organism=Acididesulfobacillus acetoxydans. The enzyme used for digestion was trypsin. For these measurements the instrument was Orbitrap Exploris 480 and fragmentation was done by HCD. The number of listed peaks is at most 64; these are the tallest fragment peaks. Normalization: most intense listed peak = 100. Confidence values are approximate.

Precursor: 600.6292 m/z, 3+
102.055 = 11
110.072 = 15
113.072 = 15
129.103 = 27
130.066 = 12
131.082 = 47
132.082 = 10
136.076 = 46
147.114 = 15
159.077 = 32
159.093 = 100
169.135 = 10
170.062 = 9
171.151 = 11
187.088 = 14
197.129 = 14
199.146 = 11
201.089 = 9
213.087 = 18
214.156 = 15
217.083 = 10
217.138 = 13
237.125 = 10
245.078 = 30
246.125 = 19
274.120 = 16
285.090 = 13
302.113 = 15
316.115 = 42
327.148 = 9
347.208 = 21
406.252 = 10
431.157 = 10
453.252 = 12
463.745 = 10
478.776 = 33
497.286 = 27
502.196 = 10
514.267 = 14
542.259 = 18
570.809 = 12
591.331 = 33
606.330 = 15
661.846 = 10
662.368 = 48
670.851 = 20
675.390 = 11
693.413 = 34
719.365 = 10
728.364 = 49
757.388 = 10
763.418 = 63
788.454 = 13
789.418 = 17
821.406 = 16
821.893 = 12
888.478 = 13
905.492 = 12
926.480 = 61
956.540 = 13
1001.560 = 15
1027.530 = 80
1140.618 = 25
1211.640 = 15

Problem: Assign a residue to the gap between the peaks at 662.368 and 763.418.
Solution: Here the gap is 101.050, a match for threonine (T) with its residue mass of 101.048.

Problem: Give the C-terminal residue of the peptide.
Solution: The residue is lysine (K).

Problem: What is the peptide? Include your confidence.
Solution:
  ASWDEALTYTAGQMKK [99%]

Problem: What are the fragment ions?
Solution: y1 (147.114) | y3 (406.252) | y5 (591.331) | y6 (662.368) | y7 (763.418) | y8 (926.480) | y8²⁺ (463.745) | y9 (1027.530) | y9²⁺ (514.267) | y10 (1140.618) | y10²⁺ (570.809) | y11²⁺ (606.330) | y12²⁺ (670.851) | y13²⁺ (728.364) | y14²⁺ (821.406) | b2 (159.077) | y1-H2O (129.103) | y12-H2O²⁺ (661.846) | y13-H2O²⁺ (719.365) | b3-H2O (327.148) | a2 (131.082) | int EA (201.089) | int DE-CO (217.083) | int DE (245.078) | int SW-CO (246.125) | int SW (274.120) | int WD (302.113) | int DEA (316.115) | int WDE (431.157) | int WDEA (502.196) | imm E (102.055) | imm Y (136.076) | imm W (159.093)

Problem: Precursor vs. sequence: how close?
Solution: We calculate m/z 600.6259, so the error is +5.4 ppm.

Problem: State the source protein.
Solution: Molybdopterin oxidoreductase Fe4S4 domain protein (DEACI_1011, A0A8S0W260), residues 131 to 146.

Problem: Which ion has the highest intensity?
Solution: The ion observed at m/z 159.093 is imm W. It represents the immonium ion of tryptophan.

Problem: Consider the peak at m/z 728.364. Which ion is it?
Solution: At m/z 728.364: y13²⁺, corresponding to the last 13 residues (DEALTYTAGQMKK), charge 2+.